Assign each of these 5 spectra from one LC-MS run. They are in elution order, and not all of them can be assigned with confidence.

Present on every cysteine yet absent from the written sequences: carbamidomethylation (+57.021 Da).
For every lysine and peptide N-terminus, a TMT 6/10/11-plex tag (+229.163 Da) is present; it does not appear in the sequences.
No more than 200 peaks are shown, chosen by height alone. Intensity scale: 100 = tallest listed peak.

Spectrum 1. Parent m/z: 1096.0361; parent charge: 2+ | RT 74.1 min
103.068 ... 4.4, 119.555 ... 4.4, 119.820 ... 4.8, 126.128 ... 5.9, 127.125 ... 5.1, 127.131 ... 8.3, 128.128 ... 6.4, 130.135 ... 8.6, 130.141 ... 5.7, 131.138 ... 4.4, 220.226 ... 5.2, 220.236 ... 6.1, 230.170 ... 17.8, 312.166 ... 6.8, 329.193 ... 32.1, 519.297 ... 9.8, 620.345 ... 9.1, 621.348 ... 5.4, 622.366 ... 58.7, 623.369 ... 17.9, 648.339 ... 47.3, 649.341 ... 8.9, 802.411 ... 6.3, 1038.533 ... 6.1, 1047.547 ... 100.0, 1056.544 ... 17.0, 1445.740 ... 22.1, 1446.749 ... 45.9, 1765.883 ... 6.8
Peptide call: STTEPGPPGYSVS[+79.9663]PPVPGR
How sure: fair, 75%
Other contenders: STTEPGPPGYS[+79.9663]VSPPVPGR - speculative, 10%
Measured neutral mass: 2190.058 Da
Peak assignments (first sequence): 622.366: y6, 648.339: b4, 329.193: y3, 1445.740: y15-H3PO4, 623.369: y6 isotope, 230.170: whole tag, 519.297: b3, 620.345: a4, 649.341: b4 isotope, 130.135: tag reporter, 127.131: tag reporter, 312.166: y3-NH3, 128.128: tag reporter, 802.411: b6, 126.128: tag reporter, 130.141: tag reporter, 621.348: a4 isotope, 127.125: tag reporter, 131.138: tag reporter

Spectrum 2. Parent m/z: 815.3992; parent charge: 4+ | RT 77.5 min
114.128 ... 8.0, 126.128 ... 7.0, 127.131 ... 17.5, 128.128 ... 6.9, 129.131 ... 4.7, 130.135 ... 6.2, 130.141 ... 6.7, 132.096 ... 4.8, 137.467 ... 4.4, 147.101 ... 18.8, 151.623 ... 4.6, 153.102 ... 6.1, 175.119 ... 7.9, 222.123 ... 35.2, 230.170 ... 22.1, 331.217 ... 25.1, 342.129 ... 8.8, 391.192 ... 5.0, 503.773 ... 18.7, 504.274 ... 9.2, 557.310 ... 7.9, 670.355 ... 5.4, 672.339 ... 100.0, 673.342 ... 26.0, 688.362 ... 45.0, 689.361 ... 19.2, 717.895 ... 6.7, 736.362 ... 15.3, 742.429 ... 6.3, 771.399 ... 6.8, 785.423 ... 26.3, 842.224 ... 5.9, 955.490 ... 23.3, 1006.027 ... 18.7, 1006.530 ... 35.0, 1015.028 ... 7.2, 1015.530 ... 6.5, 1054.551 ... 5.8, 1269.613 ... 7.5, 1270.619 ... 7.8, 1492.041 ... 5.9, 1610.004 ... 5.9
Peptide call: TPEDIST[+79.9663]PPEGTKPCLQT[+79.9663]PVTSER
How sure: tentative, 60%
Other contenders: TPEDIS[+79.9663]TPPEGTKPCLQT[+79.9663]PVTSER - speculative, 25%
Measured neutral mass: 3257.568 Da
Peak assignments (first sequence): 672.339: b4, 688.362: y6, 1006.530: y16-H3PO4²⁺ isotope, 785.423: b5, 673.342: b4 isotope, 331.217: b1, 955.490: b7-H3PO4, 230.170: whole tag, 689.361: y6 isotope, 1006.027: y16-H3PO4²⁺, 127.131: tag reporter, 342.129: internal PED, 175.119: y1, 557.310: b3, 1270.619: y11-H3PO4 isotope, 1269.613: y11-H3PO4, 126.128: tag reporter, 128.128: tag reporter, 771.399: y7-H3PO4, 130.141: tag reporter, 742.429: internal PEGTK, 130.135: tag reporter, 1054.551: y17-H3PO4²⁺, 670.355: y6-H2O, 391.192: y3, 129.131: tag reporter

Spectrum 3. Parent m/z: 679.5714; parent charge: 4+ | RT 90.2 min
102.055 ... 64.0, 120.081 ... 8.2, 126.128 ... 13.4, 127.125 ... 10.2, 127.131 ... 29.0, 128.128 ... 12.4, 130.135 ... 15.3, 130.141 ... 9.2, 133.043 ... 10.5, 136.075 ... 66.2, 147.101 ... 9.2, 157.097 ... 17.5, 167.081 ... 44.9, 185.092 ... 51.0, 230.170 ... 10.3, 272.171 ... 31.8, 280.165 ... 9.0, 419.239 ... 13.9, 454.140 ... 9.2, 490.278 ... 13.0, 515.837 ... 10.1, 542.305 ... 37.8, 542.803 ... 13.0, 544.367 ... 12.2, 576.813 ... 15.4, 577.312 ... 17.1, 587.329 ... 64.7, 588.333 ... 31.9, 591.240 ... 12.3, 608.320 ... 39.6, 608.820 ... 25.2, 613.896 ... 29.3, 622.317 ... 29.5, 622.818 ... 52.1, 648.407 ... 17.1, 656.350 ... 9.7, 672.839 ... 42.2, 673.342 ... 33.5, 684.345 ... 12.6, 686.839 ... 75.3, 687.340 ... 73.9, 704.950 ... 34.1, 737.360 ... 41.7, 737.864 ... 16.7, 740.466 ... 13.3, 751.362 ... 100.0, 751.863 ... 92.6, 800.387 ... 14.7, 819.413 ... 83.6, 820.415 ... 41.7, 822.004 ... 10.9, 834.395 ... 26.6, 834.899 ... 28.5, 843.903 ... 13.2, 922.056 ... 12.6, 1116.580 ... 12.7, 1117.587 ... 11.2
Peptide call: ERPQLTECEEPSIYS[+79.9663]PAFPR
How sure: firm, 98%
Theoretical neutral mass: 2714.2614 Da; Bonds covered: 8 of 19; Measured neutral mass: 2714.256 Da
Peak assignments: 751.362: b10²⁺, 751.863: b10²⁺ isotope, 819.413: y7-H3PO4, 686.839: b9²⁺, 687.340: b9²⁺ isotope, 136.075: imm. Y, 587.329: y5, 102.055: imm. E, 185.092: internal PS, 167.081: internal PS-H2O, 820.415: y7-H3PO4 isotope, 542.305: b7²⁺, 588.333: y5 isotope, 272.171: y2, 622.317: b8²⁺, 127.131: tag reporter, 834.899: b12-H2O²⁺ isotope, 834.395: b12-H2O²⁺, 157.097: internal PS-CO, 130.135: tag reporter, 419.239: y3, 126.128: tag reporter, 490.278: y4, 542.803: b7²⁺ isotope, 1116.580: y10-H3PO4, 128.128: tag reporter, 1117.587: y10-H3PO4 isotope, 133.043: imm. C(cam), 230.170: whole tag, 127.125: tag reporter, 656.350: y6-H3PO4, 130.141: tag reporter, 120.081: imm. F

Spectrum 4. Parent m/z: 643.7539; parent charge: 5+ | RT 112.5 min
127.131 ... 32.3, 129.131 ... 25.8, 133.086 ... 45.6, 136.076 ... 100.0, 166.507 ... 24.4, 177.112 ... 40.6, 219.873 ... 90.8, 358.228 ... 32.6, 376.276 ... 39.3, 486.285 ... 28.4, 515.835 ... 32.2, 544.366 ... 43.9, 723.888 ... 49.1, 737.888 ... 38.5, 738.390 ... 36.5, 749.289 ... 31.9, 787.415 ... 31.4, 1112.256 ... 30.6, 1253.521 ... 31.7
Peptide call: QQPYQM[+15.9949]RPSLYALS[+79.9663]PVKEPAK
How sure: fair, 70%
Other contenders: QQPYQM[+15.9949]RPSLY[+79.9663]ALSPVKEPAK - speculative, 20%; other - speculative, 10%
Measured neutral mass: 3213.733 Da
Peak assignments (first sequence): 136.076: imm. Y, 544.366: y3, 376.276: y1, 737.888: b10²⁺, 738.390: b10²⁺ isotope, 358.228: b1, 127.131: tag reporter, 515.835: y5²⁺, 486.285: b2, 129.131: tag reporter

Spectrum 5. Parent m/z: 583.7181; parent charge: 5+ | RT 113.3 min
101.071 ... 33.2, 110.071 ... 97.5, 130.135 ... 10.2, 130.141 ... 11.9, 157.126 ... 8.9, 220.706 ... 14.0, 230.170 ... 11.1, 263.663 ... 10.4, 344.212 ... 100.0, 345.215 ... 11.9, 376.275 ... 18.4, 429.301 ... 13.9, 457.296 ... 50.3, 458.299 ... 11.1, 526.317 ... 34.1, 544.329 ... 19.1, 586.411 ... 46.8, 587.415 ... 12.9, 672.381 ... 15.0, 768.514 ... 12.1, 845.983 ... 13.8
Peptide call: NLSQIENVHGYVLQSHIS[+79.9663]PLK
How sure: good, 90%
Theoretical neutral mass: 2913.5519 Da; Bonds covered: 6 of 20; Measured neutral mass: 2913.554 Da
Peak assignments: 344.212: b1, 110.071: imm. H, 457.296: b2, 586.411: y3, 526.317: b3-H2O, 101.071: imm. Q, 544.329: b3, 376.275: y1, 672.381: b4, 429.301: a2, 587.415: y3 isotope, 768.514: y5-H3PO4, 130.141: tag reporter, 345.215: b1 isotope, 230.170: whole tag, 458.299: b2 isotope, 130.135: tag reporter

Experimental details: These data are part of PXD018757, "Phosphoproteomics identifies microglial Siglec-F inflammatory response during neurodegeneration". The sample under study is from Mus musculus. Phosphoproteomics of mouse models of neurodegeneration (CK-p25, 5XFAD, Tau P301S) in hippocampus and cortex, compared with wild-type or control mice. TMT-multiplexed peptides were enriched for phosphotyrosine, MAPK/CDK substrate motifs or global phosphopeptides. Proteins were digested with trypsin. Precursor fragmentation: HCD.